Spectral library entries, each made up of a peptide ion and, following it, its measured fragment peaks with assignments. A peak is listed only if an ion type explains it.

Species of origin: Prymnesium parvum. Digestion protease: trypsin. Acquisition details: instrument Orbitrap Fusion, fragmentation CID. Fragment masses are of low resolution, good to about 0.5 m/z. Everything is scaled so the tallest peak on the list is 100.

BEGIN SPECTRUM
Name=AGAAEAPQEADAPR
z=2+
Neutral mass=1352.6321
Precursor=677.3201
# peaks
(200.12,3) = b3
(271.26,6) = b4
(272.17,12) = y2
(343.32,8) = y3
(382.23,28) = b5-H2O
(400.17,21) = b5
(401.15,3) = b5 isotope
(443.23,3) = a6
(453.21,6) = b6-H2O
(458.22,4) = y4
(471.23,34) = b6
(529.26,6) = y5
(530.20,2) = y5 isotope
(658.39,5) = y6
(668.49,24) = p-H2O²⁺
(808.46,2) = b9-NH3
(825.22,8) = b9
(883.47,100) = y8
(884.49,43) = y8 isotope
(954.53,36) = y9
(955.35,12) = y9 isotope
(1011.40,12) = b11
(1012.59,3) = b11 isotope
(1082.52,11) = b12
(1083.57,16) = y10
(1084.41,7) = y10 isotope
END SPECTRUM
Posterior probability: 99%

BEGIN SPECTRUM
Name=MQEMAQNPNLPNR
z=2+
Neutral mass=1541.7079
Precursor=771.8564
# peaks
(260.14,6) = b2
(372.01,8) = b3-NH3
(386.21,100) = y3
(499.42,13) = y4
(520.33,6) = b4
(573.39,15) = b5-H2O
(591.22,8) = b5
(633.46,6) = y11-H2O²⁺
(710.48,47) = y6
(824.44,36) = y7
(825.53,23) = y7 isotope
(833.50,8) = b7
(952.39,7) = y8
(1157.48,11) = b10
END SPECTRUM
Posterior probability: 99%